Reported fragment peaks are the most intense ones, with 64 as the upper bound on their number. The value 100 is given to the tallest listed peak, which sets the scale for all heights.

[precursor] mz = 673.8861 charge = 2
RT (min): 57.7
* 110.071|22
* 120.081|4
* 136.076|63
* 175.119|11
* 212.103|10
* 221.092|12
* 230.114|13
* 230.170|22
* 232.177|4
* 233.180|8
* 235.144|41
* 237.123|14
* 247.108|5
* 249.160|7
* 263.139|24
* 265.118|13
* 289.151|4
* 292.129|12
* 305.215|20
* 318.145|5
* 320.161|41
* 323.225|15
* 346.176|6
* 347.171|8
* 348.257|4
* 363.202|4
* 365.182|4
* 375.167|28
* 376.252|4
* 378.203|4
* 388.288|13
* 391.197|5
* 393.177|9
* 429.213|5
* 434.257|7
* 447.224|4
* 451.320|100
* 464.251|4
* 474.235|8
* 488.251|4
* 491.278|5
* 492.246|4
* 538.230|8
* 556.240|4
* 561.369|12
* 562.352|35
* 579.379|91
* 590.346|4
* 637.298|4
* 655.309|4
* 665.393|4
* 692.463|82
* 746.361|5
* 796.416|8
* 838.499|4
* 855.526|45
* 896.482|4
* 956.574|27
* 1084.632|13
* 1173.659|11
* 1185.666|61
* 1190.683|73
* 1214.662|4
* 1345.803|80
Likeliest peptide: VYGATYLQK(tmtpro)
Probability correct: 0.99
Other contenders: n/a
Formula: C57[13C]7H100N12[15N]2O17
Bonds covered: 7 of 8
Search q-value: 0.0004
Measured neutral mass: 1345.758 Da
Order not fixed by the main ion series: V1-Y2
Peaks accounted for: 136.076 (imm(Y)); 212.103 (int(GAT-H2O)); 221.092 (int(YG)); 230.114 (int(GAT)); 235.144 (a2); 237.123 (int(TY-CO)); 247.108 (int(TY-H2O)); 263.139 (b2); 265.118 (int(TY)); 292.129 (int(YGA)); 305.215 (intact tag); 320.161 (b3); 363.202 (a4); 378.203 (int(TYL)); 391.197 (b4); 393.177 (int(YGAT)); 451.320 (y1); 464.251 (a5); 474.235 (b5-H2O); 492.246 (b5); 561.369 (y2-H2O); 562.352 (y2-NH3); 579.379 (y2); 637.298 (b6-H2O); 655.309 (b6); 692.463 (y3); 838.499 (y4-NH3); 855.526 (y4); 956.574 (y5); 1084.632 (y7)

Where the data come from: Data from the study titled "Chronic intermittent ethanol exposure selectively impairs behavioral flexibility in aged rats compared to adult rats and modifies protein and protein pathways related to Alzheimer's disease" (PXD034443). The specimen is from Rattus norvegicus. Recorded for this sample: material: hippocampus; time: young adult (8 weeks old at start); tmt mix: ethanol gavage and water gavage rats; fraction: 4. Proteins were digested with trypsin. Data acquired on Q Exactive HF.